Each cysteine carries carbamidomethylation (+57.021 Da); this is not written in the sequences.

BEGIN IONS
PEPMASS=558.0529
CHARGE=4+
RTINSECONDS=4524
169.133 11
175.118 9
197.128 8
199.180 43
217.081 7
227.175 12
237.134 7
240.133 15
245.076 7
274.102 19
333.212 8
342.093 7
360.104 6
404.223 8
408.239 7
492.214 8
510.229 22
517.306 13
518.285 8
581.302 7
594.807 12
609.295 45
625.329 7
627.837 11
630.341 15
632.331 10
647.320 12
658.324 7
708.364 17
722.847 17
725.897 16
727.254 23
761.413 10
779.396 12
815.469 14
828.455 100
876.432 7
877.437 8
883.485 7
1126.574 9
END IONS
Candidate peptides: {"VHDSAVVAPVKN(deam)QGPVAPESVK": "45%", "VHDSAVVAPVKNQ(deam)GPVAPESVK": "45%"}
Measured neutral mass: 2228.182 Da
Peaks accounted for under the best match: {"609.295": "b6+", "510.229": "b5+", "274.102": "DSA internal", "708.364": "b7+", "725.897": "y14++", "630.341": "y6+", "779.396": "b8+", "627.837": "y12++", "761.413": "y15++", "1126.574": "y11+", "492.214": "b5-H2O+", "333.212": "y3+", "883.485": "y9+", "237.134": "b2+", "581.302": "a6+", "625.329": "PVKN(deam)QG internal"}

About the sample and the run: Species in the dataset: Macaca mulatta and Rattus norvegicus. The sample: material: dorsolateral prefrontal cortex; time: 15.5 years of age; age group: young; extract: heat-stable fraction, total lysate (unenriched). The peptides come from proteins digested with trypsin. Instrument = Q Exactive.